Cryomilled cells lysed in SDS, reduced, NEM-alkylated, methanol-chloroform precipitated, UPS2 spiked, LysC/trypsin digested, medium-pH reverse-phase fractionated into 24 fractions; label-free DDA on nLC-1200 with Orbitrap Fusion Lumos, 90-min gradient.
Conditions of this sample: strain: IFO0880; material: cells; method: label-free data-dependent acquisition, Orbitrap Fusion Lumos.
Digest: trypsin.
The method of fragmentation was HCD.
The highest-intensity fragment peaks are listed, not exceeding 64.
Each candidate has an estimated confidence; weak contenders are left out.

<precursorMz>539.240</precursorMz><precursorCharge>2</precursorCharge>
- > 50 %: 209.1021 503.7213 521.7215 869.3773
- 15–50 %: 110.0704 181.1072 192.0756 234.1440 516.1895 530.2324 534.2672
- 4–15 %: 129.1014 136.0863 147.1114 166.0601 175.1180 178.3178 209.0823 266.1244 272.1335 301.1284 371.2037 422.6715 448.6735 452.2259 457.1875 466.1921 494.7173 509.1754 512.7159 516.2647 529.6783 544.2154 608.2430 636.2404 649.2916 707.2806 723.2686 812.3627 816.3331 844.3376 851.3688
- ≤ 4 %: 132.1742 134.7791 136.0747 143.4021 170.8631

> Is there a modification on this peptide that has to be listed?
No reportable modification.

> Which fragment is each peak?
147.1114 is y(1) +K, 234.1440 is y(2) +S, 371.2037 is y(3) +H, 534.2672 is y(4) +Y, 649.2916 is y(5) +D, 812.3627 is y(6) +Y, 869.3773 is y(7) +G, 503.7213 is y(8)^2+ +H, 209.1021 is b(2) +AH, 266.1244 is b(3) +G, 544.2154 is b(5) +YD, 707.2806 is b(6) +Y, 844.3376 is b(7) +H, 422.6715 is b(7)^2+, 466.1921 is b(8)^2+ +S, 129.1014 is y(1)-H2O, 851.3688 is y(7)-H2O, 494.7173 is y(8)-H2O^2+, 457.1875 is b(8)-H2O^2+, 181.1072 is a(2), 530.2324 is p-H2O^2+, 301.1284 is internal YH, 110.0704 is imm. H, 136.0747 is imm. Y

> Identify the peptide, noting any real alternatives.
1. AHGYDYHSK [99%]

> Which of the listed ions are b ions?
b2, b3, b5, b6, b7 and b8.

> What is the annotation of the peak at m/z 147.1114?
m/z: 147.1114 | Ion: y(1) | Description: the last residue (K), charge 1+

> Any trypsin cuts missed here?
The peptide contains none.

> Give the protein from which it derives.
RHTO0S08e04764g1_1 (RHTO0S_08e04764g, A0A061B764, Rhodotorula toruloides), residues 643 to 651 (other genes whose proteins hold it: 2).